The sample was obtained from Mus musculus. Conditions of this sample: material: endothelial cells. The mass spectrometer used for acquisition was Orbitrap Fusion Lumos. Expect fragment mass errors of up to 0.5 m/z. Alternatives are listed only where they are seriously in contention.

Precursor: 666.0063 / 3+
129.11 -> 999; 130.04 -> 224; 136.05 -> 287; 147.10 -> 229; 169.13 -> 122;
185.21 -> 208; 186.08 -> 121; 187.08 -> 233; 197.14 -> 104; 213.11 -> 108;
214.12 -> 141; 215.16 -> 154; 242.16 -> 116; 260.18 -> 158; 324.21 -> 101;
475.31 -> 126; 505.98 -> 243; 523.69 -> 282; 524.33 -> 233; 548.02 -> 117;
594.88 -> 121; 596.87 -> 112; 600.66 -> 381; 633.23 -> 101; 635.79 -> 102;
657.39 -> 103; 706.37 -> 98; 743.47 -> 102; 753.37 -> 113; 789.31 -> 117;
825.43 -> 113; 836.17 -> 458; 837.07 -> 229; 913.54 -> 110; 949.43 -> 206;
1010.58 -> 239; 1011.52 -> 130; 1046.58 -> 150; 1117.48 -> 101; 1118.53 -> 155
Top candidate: unidentified